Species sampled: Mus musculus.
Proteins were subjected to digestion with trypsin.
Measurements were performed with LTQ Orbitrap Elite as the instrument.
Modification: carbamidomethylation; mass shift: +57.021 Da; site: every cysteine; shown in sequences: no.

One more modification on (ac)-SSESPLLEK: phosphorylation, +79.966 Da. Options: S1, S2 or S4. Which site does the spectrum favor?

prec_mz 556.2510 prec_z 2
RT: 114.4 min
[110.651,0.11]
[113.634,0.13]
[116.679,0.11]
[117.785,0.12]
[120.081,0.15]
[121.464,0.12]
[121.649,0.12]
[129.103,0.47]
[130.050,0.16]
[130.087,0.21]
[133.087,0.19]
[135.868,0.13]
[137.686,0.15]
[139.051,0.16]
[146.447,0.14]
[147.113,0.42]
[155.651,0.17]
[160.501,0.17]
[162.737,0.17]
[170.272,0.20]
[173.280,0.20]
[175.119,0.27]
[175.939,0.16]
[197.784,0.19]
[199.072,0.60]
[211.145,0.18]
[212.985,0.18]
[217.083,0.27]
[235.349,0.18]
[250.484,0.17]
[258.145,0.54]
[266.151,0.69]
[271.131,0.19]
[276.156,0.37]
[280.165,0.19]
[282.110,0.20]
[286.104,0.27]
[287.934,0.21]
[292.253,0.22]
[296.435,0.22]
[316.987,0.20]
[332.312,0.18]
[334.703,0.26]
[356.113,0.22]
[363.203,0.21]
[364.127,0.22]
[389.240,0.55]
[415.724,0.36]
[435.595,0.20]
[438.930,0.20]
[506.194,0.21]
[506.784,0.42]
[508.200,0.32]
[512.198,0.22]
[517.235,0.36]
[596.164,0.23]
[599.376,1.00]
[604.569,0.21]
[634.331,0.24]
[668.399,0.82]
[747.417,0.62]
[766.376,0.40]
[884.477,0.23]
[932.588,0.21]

The modification must be on S4, not on S2, to fit b2 at 217.083 and y6 at 766.376. b1 at 130.050, b2 at 217.083 and y6 at 766.376 can be explained by S4 but not by S1. Assigned site S4: (ac)-SSES(ph)PLLEK.

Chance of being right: 0.99
Labelled peaks: 599.376 (y5) | 668.399 (y6-H3PO4) | 199.072 (b2-H2O) | 389.240 (y3) | 258.145 (y2-H2O) | 129.103 (y1-H2O) | 147.113 (y1) | 766.376 (y6) | 276.156 (y2) | 217.083 (b2) | 334.703 (y6-H3PO4++) | 884.477 (y8-H3PO4) | 512.198 (b5-H3PO4) | 130.087 (y1-NH3) | 130.050 (b1)